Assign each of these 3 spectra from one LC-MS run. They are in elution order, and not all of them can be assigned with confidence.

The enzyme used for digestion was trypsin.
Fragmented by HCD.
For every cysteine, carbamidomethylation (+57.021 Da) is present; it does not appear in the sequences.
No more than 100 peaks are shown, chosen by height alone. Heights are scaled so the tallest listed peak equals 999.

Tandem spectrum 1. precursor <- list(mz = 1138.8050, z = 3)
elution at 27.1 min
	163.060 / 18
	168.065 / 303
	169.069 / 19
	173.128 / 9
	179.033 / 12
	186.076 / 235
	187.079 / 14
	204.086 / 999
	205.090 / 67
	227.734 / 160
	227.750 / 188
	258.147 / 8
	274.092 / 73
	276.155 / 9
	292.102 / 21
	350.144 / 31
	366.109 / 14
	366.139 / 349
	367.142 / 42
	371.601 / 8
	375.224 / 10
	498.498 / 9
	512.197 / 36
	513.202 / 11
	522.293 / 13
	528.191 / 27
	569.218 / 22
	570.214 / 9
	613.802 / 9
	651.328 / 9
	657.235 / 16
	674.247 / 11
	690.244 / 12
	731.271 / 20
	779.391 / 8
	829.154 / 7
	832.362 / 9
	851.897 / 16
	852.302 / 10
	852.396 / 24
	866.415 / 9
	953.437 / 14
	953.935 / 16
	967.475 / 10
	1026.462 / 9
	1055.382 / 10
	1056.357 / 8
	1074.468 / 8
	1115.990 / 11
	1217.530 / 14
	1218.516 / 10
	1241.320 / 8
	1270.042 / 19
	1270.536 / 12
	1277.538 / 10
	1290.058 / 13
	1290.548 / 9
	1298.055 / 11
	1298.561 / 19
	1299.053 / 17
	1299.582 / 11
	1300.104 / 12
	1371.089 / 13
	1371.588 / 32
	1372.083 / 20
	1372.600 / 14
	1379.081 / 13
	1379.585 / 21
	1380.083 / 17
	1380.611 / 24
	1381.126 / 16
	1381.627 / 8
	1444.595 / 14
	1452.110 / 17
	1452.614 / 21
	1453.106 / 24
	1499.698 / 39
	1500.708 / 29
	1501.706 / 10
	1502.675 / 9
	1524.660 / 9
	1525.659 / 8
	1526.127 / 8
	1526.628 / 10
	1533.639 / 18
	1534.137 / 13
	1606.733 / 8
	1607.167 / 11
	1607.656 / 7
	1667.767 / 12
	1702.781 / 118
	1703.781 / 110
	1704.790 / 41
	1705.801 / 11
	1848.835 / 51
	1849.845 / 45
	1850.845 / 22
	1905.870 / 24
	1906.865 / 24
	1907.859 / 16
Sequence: unassigned

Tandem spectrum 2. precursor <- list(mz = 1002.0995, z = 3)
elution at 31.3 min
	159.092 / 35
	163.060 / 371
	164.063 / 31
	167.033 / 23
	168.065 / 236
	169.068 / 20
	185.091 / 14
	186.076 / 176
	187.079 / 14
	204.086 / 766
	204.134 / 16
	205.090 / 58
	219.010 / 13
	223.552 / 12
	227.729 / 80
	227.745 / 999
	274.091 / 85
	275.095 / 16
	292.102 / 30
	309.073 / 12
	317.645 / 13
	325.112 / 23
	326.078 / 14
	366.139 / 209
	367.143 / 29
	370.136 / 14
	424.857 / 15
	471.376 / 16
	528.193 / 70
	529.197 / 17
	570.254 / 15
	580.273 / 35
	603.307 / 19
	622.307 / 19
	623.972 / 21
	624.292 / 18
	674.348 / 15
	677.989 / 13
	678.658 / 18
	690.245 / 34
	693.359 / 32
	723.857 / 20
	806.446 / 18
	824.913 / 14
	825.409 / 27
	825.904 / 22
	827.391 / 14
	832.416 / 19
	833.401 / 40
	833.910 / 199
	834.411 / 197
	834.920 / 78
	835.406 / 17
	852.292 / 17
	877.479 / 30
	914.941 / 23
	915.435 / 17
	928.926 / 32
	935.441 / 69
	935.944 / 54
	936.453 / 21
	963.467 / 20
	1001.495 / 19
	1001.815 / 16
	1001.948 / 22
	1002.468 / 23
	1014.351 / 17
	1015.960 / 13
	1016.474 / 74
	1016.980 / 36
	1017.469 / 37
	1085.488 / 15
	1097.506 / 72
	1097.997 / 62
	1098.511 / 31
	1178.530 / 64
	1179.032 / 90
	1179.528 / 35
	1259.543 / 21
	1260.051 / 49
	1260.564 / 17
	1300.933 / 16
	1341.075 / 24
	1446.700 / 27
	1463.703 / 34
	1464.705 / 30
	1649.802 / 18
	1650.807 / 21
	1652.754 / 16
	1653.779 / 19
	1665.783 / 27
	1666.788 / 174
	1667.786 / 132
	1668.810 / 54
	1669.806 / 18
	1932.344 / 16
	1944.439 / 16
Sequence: QSNGSIAIISSMAGK, glycosylated (about 1541 Da of glycan, composition uncertain)
Match confidence: very likely
Identified fragments: oxonium HexNAc-2H2O at 168.07, oxonium HexNAc-2H2O 13C at 169.07, oxonium HexNAc-H2O at 186.08, oxonium HexNAc-H2O 13C at 187.08, oxonium HexNAc at 204.09, y2 at 204.13, oxonium HexNAc 13C at 205.09, oxonium HexHexNAc at 366.14, oxonium HexHexNAc 13C at 367.14, b4-NH3 at 370.14, oxonium Hex2HexNAc at 528.19, oxonium Hex2HexNAc 13C at 529.20, b6-NH3 at 570.25, y6 at 580.27, Y2^3+ at 623.97, Y3^3+ at 677.99, y7 at 693.36, y8 at 806.45, Y1^2+ at 833.91, Y1^2+ 13C at 834.41, Y1^2+ 13C2 at 834.92, y9 at 877.48, Y4^2+ at 1097.51, Y5^2+ at 1178.53, Y5^2+ 13C at 1179.03, Y5^2+ 13C2 at 1179.53

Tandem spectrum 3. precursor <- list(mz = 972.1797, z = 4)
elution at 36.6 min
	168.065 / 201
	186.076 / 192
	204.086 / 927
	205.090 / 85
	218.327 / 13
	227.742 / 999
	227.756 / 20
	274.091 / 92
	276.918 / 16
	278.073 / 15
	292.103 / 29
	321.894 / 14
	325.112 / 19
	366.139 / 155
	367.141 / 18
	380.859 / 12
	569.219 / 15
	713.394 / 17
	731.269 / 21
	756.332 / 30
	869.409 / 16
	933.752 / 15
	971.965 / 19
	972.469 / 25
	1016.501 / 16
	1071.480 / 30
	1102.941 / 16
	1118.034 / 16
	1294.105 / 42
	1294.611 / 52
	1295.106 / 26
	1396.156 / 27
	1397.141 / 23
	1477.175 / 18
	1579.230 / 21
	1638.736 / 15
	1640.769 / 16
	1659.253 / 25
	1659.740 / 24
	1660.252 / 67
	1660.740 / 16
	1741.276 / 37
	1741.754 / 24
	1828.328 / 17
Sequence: no reliable match